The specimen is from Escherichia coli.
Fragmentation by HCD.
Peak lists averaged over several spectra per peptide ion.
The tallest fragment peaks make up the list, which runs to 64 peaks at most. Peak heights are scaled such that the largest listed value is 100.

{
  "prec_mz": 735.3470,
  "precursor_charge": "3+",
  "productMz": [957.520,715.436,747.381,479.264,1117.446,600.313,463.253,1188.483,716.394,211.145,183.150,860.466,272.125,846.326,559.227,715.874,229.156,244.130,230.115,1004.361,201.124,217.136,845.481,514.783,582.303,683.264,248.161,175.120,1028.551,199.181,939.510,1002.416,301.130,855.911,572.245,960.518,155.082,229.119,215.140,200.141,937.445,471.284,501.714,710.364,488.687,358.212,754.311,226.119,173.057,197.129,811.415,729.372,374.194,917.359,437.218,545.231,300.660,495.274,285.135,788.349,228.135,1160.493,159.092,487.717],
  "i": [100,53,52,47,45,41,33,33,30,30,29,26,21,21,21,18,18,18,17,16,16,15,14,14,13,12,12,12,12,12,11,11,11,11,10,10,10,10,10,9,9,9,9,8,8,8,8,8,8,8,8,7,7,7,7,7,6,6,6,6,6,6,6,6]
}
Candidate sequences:
#1 DGVYHC[Carbamidomethyl]LICDAPLFHSQTK [secure, 99%]
Modifications: carbamidomethylation on C6 | Formula: C97H146N26O29S2 | Theoretical neutral mass: 2203.0190 Da | Organism: Escherichia coli
Marked peaks: 173.06 is b2 | 183.15 is internal-PL-CO | 211.15 is internal-PL | 230.12 is internal-QT | 244.13 is a3 | 248.16 is y2 | 272.13 is b3 | 285.14 is internal-FH | 300.66 is y5²⁺ | 301.13 is internal-YH | 358.21 is y3-H2O | 374.19 is y6²⁺ | 463.25 is y4 | 479.26 is y8²⁺ | 495.27 is internal-PLFH | 514.78 is y9²⁺ | 572.25 is b5 | 582.30 is y5-H2O | 600.31 is y5 | 710.36 is internal-PLFHSQ | 747.38 is y6 | 860.47 is y7 | 939.51 is y8-H2O | 957.52 is y8 | 1028.55 is y9